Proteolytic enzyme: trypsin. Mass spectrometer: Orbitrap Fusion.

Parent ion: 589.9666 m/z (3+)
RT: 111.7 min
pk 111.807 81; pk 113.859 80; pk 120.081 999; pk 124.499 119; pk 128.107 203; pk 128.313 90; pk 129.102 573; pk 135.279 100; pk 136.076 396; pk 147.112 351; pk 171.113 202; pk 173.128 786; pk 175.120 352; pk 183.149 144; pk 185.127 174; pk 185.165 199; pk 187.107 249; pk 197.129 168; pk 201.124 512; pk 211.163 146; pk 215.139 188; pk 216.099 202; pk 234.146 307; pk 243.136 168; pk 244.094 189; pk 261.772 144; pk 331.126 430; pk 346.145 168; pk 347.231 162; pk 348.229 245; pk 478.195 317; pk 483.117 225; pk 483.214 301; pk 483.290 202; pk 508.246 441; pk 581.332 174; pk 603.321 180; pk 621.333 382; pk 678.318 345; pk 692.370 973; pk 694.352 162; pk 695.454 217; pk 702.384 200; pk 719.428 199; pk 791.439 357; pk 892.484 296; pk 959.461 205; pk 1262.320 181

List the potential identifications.
* VTFSQDPTTVALC[+58.0055]ISK: 99%

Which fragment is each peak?
mz,ion
120.08,imm. F
129.10,y1-H2O
147.11,y1
171.11,int VA
173.13,a2
185.13,int AL
201.12,b2
216.10,int SQ
234.15,y2
244.09,int QD
331.13,int SQD
346.15,int ALC[+58.0055]
347.23,y3
478.20,int FSQD
508.25,y4
603.32,y5-H2O
621.33,y5
678.32,b6
692.37,y6
791.44,y7
892.48,y8
959.46,b9-H2O

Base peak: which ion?
At m/z 120.081 the ion is imm. F, which denotes the immonium ion of phenylalanine.